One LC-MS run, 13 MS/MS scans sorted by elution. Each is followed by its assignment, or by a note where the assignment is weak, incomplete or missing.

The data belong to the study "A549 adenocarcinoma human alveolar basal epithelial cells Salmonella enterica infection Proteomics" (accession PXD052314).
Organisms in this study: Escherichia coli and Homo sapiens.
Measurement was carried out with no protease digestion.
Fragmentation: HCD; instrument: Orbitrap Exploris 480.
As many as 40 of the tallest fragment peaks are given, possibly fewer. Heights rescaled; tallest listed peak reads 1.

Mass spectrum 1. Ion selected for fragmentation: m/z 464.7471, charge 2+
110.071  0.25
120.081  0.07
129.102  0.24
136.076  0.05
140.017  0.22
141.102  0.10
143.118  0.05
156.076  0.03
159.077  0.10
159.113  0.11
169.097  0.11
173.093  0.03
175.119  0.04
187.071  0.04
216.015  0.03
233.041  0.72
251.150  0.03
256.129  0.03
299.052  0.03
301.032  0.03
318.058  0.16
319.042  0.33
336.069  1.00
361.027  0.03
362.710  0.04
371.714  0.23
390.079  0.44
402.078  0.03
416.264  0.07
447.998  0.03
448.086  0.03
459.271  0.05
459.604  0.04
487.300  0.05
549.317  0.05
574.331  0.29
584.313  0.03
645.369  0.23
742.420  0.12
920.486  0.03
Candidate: DAPASAAAVR
Match probability: 98%
Explained peaks:
110.071  0.25 = unknown
120.081  0.07 = unknown
129.102  0.24 = unknown
136.076  0.05 = unknown
140.017  0.22 = unknown
141.102  0.10 = unknown
143.118  0.05 = unknown
156.076  0.03 = unknown
159.077  0.10 = a2
159.113  0.11 = unknown
169.097  0.11 = unknown
173.093  0.03 = unknown
175.119  0.04 = y1
187.071  0.04 = b2
216.015  0.03 = unknown
233.041  0.72 = unknown
251.150  0.03 = unknown
256.129  0.03 = a3
299.052  0.03 = unknown
301.032  0.03 = unknown
318.058  0.16 = unknown
319.042  0.33 = unknown
336.069  1.00 = unknown
361.027  0.03 = unknown
362.710  0.04 = y8-H2O++
371.714  0.23 = y8++
390.079  0.44 = unknown
402.078  0.03 = unknown
416.264  0.07 = y4
447.998  0.03 = unknown
448.086  0.03 = unknown
459.271  0.05 = unknown
459.604  0.04 = unknown
487.300  0.05 = y5
549.317  0.05 = unknown
574.331  0.29 = y6
584.313  0.03 = unknown
645.369  0.23 = y7
742.420  0.12 = y8
920.486  0.03 = unknown

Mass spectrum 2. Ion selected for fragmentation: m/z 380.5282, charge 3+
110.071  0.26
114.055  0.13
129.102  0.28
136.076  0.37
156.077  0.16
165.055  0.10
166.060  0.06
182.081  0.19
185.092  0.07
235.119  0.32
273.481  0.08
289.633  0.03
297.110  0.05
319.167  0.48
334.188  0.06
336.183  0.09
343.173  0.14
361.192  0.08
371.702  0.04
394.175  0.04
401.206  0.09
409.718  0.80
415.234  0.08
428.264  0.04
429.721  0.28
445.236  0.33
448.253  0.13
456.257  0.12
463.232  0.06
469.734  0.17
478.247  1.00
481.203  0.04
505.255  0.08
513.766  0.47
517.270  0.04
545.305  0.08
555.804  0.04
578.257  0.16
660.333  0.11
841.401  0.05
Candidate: [Acetyl]-AAPGERGRFH
Match probability: 95%
Explained peaks:
110.071  0.26 = immonium H
114.055  0.13 = b1
129.102  0.28 = unknown
136.076  0.37 = unknown
156.077  0.16 = y1
165.055  0.10 = unknown
166.060  0.06 = unknown
182.081  0.19 = unknown
185.092  0.07 = b2
235.119  0.32 = unknown
273.481  0.08 = unknown
289.633  0.03 = unknown
297.110  0.05 = unknown
319.167  0.48 = y8+++
334.188  0.06 = unknown
336.183  0.09 = unknown
343.173  0.14 = internal GER
361.192  0.08 = unknown
371.702  0.04 = unknown
394.175  0.04 = unknown
401.206  0.09 = y6++
409.718  0.80 = unknown
415.234  0.08 = unknown
428.264  0.04 = unknown
429.721  0.28 = y7++
445.236  0.33 = unknown
448.253  0.13 = unknown
456.257  0.12 = unknown
463.232  0.06 = unknown
469.734  0.17 = y8-NH3++
478.247  1.00 = y8++
481.203  0.04 = unknown
505.255  0.08 = y9-NH3++
513.766  0.47 = y9++
517.270  0.04 = unknown
545.305  0.08 = unknown
555.804  0.04 = unknown
578.257  0.16 = unknown
660.333  0.11 = unknown
841.401  0.05 = y7-NH3

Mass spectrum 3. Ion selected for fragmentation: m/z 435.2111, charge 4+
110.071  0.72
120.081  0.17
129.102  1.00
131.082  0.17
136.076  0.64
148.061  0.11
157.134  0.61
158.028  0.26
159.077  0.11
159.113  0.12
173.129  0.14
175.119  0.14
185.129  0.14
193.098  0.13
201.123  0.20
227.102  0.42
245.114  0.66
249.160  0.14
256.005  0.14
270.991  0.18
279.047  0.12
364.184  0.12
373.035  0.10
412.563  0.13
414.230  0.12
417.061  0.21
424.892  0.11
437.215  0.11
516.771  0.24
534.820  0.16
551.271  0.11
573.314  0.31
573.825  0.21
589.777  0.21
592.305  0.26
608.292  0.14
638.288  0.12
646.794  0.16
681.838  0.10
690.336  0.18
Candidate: no peptide assigned

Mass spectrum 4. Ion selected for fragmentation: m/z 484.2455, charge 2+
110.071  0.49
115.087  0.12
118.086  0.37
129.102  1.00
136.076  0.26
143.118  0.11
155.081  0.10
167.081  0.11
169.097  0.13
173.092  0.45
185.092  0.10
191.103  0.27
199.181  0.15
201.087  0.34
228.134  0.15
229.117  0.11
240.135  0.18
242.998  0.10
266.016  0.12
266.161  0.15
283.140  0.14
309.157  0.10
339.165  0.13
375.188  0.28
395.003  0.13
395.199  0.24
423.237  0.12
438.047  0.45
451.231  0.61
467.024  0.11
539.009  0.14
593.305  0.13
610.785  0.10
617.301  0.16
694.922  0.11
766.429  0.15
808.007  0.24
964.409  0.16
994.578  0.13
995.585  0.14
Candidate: unassigned

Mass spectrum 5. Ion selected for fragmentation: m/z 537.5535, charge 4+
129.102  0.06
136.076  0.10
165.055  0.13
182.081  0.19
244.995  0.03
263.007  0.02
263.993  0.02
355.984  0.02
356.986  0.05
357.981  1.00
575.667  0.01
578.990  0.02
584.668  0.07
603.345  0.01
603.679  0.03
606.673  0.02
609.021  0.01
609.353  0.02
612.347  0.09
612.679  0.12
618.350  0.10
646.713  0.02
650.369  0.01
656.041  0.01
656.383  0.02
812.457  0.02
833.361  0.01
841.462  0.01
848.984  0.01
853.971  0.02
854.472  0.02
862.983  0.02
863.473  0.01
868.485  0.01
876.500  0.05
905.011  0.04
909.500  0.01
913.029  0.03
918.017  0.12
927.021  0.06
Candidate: KNIEKIKRPRSSNAETLY
Match probability: 60%
Not ruled out: anything else, probability 40%
Explained peaks:
129.102  0.06 = unknown
136.076  0.10 = immonium Y
165.055  0.13 = unknown
182.081  0.19 = y1
244.995  0.03 = unknown
263.007  0.02 = unknown
263.993  0.02 = unknown
355.984  0.02 = unknown
356.986  0.05 = unknown
357.981  1.00 = unknown
575.667  0.01 = unknown
578.990  0.02 = unknown
584.668  0.07 = b15+++
603.345  0.01 = unknown
603.679  0.03 = unknown
606.673  0.02 = unknown
609.021  0.01 = unknown
609.353  0.02 = unknown
612.347  0.09 = unknown
612.679  0.12 = unknown
618.350  0.10 = b16+++
646.713  0.02 = unknown
650.369  0.01 = unknown
656.041  0.01 = b17+++
656.383  0.02 = unknown
812.457  0.02 = unknown
833.361  0.01 = unknown
841.462  0.01 = unknown
848.984  0.01 = unknown
853.971  0.02 = unknown
854.472  0.02 = unknown
862.983  0.02 = unknown
863.473  0.01 = unknown
868.485  0.01 = unknown
876.500  0.05 = b15++
905.011  0.04 = unknown
909.500  0.01 = unknown
913.029  0.03 = unknown
918.017  0.12 = b16-H2O++
927.021  0.06 = b16++

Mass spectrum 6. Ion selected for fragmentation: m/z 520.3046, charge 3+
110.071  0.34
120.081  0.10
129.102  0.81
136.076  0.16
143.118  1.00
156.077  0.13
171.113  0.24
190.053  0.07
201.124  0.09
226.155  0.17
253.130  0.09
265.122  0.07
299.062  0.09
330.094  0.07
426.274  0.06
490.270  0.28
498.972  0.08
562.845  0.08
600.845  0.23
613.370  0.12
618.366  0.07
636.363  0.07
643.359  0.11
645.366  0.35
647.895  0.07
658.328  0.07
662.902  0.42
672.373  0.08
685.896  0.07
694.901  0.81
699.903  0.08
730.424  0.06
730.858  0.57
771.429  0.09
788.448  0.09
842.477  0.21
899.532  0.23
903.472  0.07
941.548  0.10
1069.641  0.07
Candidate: GIVTRVSEVKPKM[Oxidation]V
Match probability: 90%
Explained peaks:
110.071  0.34 = unknown
120.081  0.10 = unknown
129.102  0.81 = unknown
136.076  0.16 = unknown
143.118  1.00 = a2
156.077  0.13 = unknown
171.113  0.24 = b2
190.053  0.07 = unknown
201.124  0.09 = y2-CH4SO
226.155  0.17 = internal KP
253.130  0.09 = unknown
265.122  0.07 = y2
299.062  0.09 = unknown
330.094  0.07 = unknown
426.274  0.06 = y4-CH4SO
490.270  0.28 = y4
498.972  0.08 = precursor-CH4SO+++
562.845  0.08 = unknown
600.845  0.23 = unknown
613.370  0.12 = y11-CH4SO++
618.366  0.07 = y5
636.363  0.07 = y11-H2O++
643.359  0.11 = unknown
645.366  0.35 = y11++
647.895  0.07 = b12++
658.328  0.07 = unknown
662.902  0.42 = y12-CH4SO++
672.373  0.08 = unknown
685.896  0.07 = y12-H2O++
694.901  0.81 = y12++
699.903  0.08 = unknown
730.424  0.06 = unknown
730.858  0.57 = unknown
771.429  0.09 = unknown
788.448  0.09 = unknown
842.477  0.21 = b8
899.532  0.23 = unknown
903.472  0.07 = unknown
941.548  0.10 = b9
1069.641  0.07 = b10

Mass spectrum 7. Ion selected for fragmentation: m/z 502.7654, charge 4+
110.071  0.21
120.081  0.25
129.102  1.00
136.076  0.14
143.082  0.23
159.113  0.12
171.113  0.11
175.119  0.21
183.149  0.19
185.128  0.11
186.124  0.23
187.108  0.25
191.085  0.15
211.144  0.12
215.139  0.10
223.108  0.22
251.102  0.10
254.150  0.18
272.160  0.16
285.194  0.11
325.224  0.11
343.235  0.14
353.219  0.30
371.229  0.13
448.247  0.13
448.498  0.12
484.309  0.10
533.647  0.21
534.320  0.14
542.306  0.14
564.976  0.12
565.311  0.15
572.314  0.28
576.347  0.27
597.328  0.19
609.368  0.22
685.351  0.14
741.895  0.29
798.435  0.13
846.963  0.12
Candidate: SMPPIINGDHSRITVNTR
Match probability: 90%
Explained peaks:
110.071  0.21 = immonium H
120.081  0.25 = unknown
129.102  1.00 = unknown
136.076  0.14 = unknown
143.082  0.23 = unknown
159.113  0.12 = unknown
171.113  0.11 = unknown
175.119  0.21 = y1
183.149  0.19 = unknown
185.128  0.11 = unknown
186.124  0.23 = unknown
187.108  0.25 = unknown
191.085  0.15 = a2
211.144  0.12 = unknown
215.139  0.10 = unknown
223.108  0.22 = unknown
251.102  0.10 = unknown
254.150  0.18 = unknown
272.160  0.16 = unknown
285.194  0.11 = unknown
325.224  0.11 = unknown
343.235  0.14 = unknown
353.219  0.30 = unknown
371.229  0.13 = unknown
448.247  0.13 = y16++++
448.498  0.12 = y16++++ 13C
484.309  0.10 = unknown
533.647  0.21 = unknown
534.320  0.14 = unknown
542.306  0.14 = y9++
564.976  0.12 = y15+++
565.311  0.15 = y15+++ 13C
572.314  0.28 = y5-H2O
576.347  0.27 = unknown
597.328  0.19 = y16+++
609.368  0.22 = unknown
685.351  0.14 = y12++
741.895  0.29 = y13++
798.435  0.13 = y14++
846.963  0.12 = y15++

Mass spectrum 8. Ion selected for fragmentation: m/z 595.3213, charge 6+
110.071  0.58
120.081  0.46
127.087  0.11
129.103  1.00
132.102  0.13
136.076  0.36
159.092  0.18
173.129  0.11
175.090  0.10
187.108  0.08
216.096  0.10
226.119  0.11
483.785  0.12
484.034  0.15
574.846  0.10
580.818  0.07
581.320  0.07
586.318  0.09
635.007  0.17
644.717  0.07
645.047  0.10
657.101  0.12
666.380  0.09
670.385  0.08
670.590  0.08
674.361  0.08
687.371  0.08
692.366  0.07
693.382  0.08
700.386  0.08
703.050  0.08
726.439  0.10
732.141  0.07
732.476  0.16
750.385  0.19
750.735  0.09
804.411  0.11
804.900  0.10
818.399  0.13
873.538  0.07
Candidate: not identified

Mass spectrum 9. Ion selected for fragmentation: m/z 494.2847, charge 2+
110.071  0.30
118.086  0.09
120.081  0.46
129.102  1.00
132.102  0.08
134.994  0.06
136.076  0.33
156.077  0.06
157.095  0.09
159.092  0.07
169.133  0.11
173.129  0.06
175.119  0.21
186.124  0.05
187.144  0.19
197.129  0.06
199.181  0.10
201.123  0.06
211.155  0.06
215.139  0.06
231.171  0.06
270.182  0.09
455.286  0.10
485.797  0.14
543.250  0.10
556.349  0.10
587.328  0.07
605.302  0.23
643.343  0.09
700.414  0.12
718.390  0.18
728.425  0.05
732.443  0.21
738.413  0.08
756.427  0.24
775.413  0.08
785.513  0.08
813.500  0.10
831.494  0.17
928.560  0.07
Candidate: GVLLGSWQK
Match probability: 60%
Not ruled out: anything else, probability 40%
Explained peaks:
110.071  0.30 = unknown
118.086  0.09 = unknown
120.081  0.46 = unknown
129.102  1.00 = a2
132.102  0.08 = unknown
134.994  0.06 = unknown
136.076  0.33 = unknown
156.077  0.06 = unknown
157.095  0.09 = b2
159.092  0.07 = immonium W
169.133  0.11 = unknown
173.129  0.06 = unknown
175.119  0.21 = unknown
186.124  0.05 = unknown
187.144  0.19 = unknown
197.129  0.06 = unknown
199.181  0.10 = unknown
201.123  0.06 = unknown
211.155  0.06 = unknown
215.139  0.06 = unknown
231.171  0.06 = unknown
270.182  0.09 = b3
455.286  0.10 = unknown
485.797  0.14 = unknown
543.250  0.10 = unknown
556.349  0.10 = unknown
587.328  0.07 = unknown
605.302  0.23 = y5
643.343  0.09 = unknown
700.414  0.12 = unknown
718.390  0.18 = y6
728.425  0.05 = unknown
732.443  0.21 = unknown
738.413  0.08 = unknown
756.427  0.24 = unknown
775.413  0.08 = unknown
785.513  0.08 = unknown
813.500  0.10 = unknown
831.494  0.17 = unknown
928.560  0.07 = unknown

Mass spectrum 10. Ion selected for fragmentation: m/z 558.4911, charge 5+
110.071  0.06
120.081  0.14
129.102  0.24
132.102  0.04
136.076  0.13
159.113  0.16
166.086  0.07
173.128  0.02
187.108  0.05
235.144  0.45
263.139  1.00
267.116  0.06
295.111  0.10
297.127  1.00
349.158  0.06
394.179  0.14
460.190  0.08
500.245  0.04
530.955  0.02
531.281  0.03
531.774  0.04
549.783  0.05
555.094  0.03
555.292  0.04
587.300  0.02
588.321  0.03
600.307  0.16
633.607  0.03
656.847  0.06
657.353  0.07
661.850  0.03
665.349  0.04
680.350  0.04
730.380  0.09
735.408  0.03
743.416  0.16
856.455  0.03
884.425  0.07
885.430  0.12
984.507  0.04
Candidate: AGEKKWGTDEVKFLTVLCSRNRNH
Match probability: 60%
Not ruled out: anything else, probability 40%
Explained peaks:
110.071  0.06 = immonium H
120.081  0.14 = immonium F
129.102  0.24 = unknown
132.102  0.04 = unknown
136.076  0.13 = unknown
159.113  0.16 = unknown
166.086  0.07 = unknown
173.128  0.02 = unknown
187.108  0.05 = unknown
235.144  0.45 = unknown
263.139  1.00 = unknown
267.116  0.06 = unknown
295.111  0.10 = unknown
297.127  1.00 = unknown
349.158  0.06 = unknown
394.179  0.14 = unknown
460.190  0.08 = unknown
500.245  0.04 = y8++
530.955  0.02 = unknown
531.281  0.03 = unknown
531.774  0.04 = unknown
549.783  0.05 = y9++
555.094  0.03 = precursor-NH3^5
555.292  0.04 = precursor-NH3^5 13C
587.300  0.02 = unknown
588.321  0.03 = unknown
600.307  0.16 = y10++
633.607  0.03 = unknown
656.847  0.06 = y11++
657.353  0.07 = y11++ 13C
661.850  0.03 = unknown
665.349  0.04 = b12++
680.350  0.04 = unknown
730.380  0.09 = y12++
735.408  0.03 = unknown
743.416  0.16 = unknown
856.455  0.03 = unknown
884.425  0.07 = unknown
885.430  0.12 = unknown
984.507  0.04 = unknown

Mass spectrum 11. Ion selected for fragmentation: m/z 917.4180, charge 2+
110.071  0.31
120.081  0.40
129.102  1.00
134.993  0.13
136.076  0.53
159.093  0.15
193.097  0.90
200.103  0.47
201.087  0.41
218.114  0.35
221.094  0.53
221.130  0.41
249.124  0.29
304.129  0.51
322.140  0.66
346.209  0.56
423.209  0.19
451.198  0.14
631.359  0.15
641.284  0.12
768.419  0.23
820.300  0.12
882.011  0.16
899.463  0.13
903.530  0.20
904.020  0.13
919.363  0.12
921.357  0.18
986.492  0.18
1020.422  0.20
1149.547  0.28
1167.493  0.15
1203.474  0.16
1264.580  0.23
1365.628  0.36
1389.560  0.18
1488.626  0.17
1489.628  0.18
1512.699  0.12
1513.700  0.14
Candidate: GYTFTSYAM[Oxidation]HWVRQA
Match probability: 75%
Not ruled out: anything else, probability 25%
Explained peaks:
110.071  0.31 = immonium H
120.081  0.40 = immonium F
129.102  1.00 = unknown
134.993  0.13 = unknown
136.076  0.53 = immonium Y
159.093  0.15 = immonium W
193.097  0.90 = a2
200.103  0.47 = y2-H2O
201.087  0.41 = y2-NH3
218.114  0.35 = y2
221.094  0.53 = b2
221.130  0.41 = internal TF-CO
249.124  0.29 = internal TF
304.129  0.51 = b3-H2O
322.140  0.66 = b3
346.209  0.56 = unknown
423.209  0.19 = unknown
451.198  0.14 = b4-H2O
631.359  0.15 = unknown
641.284  0.12 = unknown
768.419  0.23 = unknown
820.300  0.12 = unknown
882.011  0.16 = unknown
899.463  0.13 = unknown
903.530  0.20 = unknown
904.020  0.13 = unknown
919.363  0.12 = unknown
921.357  0.18 = unknown
986.492  0.18 = unknown
1020.422  0.20 = b9-H2O
1149.547  0.28 = unknown
1167.493  0.15 = unknown
1203.474  0.16 = unknown
1264.580  0.23 = y10
1365.628  0.36 = y11
1389.560  0.18 = unknown
1488.626  0.17 = unknown
1489.628  0.18 = unknown
1512.699  0.12 = y12
1513.700  0.14 = y12 13C

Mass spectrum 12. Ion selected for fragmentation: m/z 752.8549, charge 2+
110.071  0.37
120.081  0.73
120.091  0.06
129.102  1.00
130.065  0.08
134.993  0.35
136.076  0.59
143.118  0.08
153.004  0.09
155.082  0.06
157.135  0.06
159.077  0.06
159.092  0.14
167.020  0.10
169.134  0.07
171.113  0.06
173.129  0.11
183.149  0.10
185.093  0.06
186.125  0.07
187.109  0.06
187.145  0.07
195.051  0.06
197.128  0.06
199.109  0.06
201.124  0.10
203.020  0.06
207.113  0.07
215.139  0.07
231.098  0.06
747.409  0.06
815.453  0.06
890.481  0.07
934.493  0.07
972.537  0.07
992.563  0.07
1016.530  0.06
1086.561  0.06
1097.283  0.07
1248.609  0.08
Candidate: unassigned

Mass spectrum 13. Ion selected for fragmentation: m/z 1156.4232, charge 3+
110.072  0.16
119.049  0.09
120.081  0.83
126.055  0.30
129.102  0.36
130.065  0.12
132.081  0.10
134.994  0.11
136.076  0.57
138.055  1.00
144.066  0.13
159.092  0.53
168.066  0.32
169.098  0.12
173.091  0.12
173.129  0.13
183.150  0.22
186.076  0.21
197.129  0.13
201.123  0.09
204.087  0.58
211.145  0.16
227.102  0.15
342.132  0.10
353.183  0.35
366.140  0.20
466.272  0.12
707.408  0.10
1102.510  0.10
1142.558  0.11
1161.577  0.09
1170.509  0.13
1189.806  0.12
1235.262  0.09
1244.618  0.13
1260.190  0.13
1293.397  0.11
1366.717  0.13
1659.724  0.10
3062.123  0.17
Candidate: not identified